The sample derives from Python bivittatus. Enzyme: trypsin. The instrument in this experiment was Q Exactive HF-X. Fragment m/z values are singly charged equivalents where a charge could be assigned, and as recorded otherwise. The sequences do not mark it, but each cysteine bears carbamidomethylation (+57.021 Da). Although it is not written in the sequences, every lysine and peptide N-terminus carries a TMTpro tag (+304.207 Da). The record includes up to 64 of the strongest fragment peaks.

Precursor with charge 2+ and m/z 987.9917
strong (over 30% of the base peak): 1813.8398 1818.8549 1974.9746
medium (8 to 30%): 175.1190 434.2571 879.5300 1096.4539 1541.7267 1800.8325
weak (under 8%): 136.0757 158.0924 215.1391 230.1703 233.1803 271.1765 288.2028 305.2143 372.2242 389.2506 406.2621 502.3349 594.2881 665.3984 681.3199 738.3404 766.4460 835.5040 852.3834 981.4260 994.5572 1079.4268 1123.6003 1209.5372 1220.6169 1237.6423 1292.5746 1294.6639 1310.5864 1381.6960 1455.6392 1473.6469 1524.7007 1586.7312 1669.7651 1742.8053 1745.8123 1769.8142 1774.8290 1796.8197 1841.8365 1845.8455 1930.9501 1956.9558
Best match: ECSGNEDLTYLTLR - 0.99
Modifications: only the fixed ones | Formula: C77[13C]7H136N20[15N]2O30S | Calculated mass: 1973.9689 Da | Error: -0.0 ppm | Share of listed intensity explained: 64% | Backbone bonds with an ion: 13 of 13 | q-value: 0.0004 | From protein: Apolipoprotein B-100 (APOB, A0A9F3QUS3) | Position in protein: 457-470 | Organism: Python bivittatus | Residues whose order the peaks leave open: none
Ion assignments: y(1) 175.1190; y(2) 288.2028; y(3) 389.2506; y(4) 502.3349; y(5) 665.3984; y(6) 766.4460; y(7) 879.5300; y(8) 994.5572; y(9) 1123.6003; y(10) 1237.6423; y(11) 1294.6639; y(12) 1381.6960; y(13) 1541.7267; b(1) 434.2571; b(2) 594.2881; b(3) 681.3199; b(4) 738.3404; b(5) 852.3834; b(6) 981.4260; b(7) 1096.4539; b(8) 1209.5372; b(9) 1310.5864; b(10) 1473.6469; b(11) 1586.7312; y(1)-NH3 158.0924; y(2)-NH3 271.1765; y(3)-NH3 372.2242; y(10)-NH3 1220.6169; y(13)-NH3 1524.7007; b(7)-NH3 1079.4268; b(9)-H2O 1292.5746; b(10)-H2O 1455.6392; b(12)-H2O 1669.7651; a(1) 406.2621; precursor 1974.9746; imm(Y) 136.0757; whole tag 305.2143